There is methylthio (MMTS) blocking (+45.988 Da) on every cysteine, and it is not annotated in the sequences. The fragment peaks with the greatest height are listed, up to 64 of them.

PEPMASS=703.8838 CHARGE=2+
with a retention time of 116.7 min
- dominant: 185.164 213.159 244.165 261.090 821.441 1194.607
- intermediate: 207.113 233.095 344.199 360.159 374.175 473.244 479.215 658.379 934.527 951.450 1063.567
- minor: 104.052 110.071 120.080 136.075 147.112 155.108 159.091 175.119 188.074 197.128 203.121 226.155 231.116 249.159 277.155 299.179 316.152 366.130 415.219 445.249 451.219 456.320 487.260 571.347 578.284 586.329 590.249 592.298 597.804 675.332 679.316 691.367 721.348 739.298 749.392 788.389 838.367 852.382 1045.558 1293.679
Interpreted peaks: 147.11 y1; 244.17 y2; 456.32 y4; 571.35 y5; 658.38 y6; 821.44 y7; 934.53 y8; 1063.57 y9; 1194.61 y10; 597.80 y10^2; 1293.68 y11; 213.16 b2; 344.20 b3; 473.24 b4; 586.33 b5; 749.39 b6; 951.45 b8; 226.16 y2-H2O; 1045.56 y9-H2O; 185.16 a2; 445.25 a4; 197.13 int. VP; 203.12 int. VM-CO; 231.12 int. VM; 233.10 int. ME-CO; 249.16 int. LY-CO; 261.09 int. ME; 277.16 int. LY; 316.15 int. SDI; 360.16 int. VME; 366.13 int. YSD; 374.18 int. MEL; 415.22 int. SDIV; 479.22 int. LYSD; 104.05 M immonium; 136.08 Y immonium
Best candidate: IVMELYSDIVPK
Probability: 99%
Modified residues: none
Theoretical neutral mass: 1405.7527 Da
Explained intensity: 89%
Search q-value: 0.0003
Order not fixed by the main ion series: I9-V10

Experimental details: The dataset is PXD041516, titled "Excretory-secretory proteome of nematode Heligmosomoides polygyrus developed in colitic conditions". The sample is from Heligmosomoides polygyrus bakeri. Sample details: material: excretory-secretory products; time: L4 stage (6 days post infection). The proteins underwent trypsin digestion. Spectrometer: LTQ Orbitrap Elite.